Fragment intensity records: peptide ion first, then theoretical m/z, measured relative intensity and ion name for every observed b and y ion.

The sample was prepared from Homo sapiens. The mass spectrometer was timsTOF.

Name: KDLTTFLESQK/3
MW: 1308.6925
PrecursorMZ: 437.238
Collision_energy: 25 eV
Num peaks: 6
244.129 98 b2
491.246 55 y4
559.309 100 b5
604.330 25 y5
706.377 97 b6
948.504 24 b8

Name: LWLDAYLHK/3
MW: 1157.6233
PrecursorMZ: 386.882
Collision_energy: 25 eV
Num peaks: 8
284.172 93 y2
300.171 69 b2
397.256 100 y3
523.277 68 y8++
560.319 36 y4
631.356 58 y5
746.383 46 y6
859.467 41 y7

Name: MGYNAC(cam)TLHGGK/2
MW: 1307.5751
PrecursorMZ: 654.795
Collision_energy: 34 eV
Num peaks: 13
261.156 58 y3
352.133 71 b3
398.215 84 y4
466.175 58 b4
511.299 22 y5
537.213 43 b5
612.346 41 y6
772.377 77 y7
843.414 67 y8
957.457 100 y9
1048.434 31 b9
1120.520 61 y10
1177.542 37 y11

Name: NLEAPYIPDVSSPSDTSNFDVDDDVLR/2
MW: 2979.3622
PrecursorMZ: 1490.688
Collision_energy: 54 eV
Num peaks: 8
428.214 73 b4
502.298 70 y4
525.267 70 b5
688.330 88 b6
801.414 100 b7
1199.594 26 b11
1207.559 50 y10
1286.626 59 b12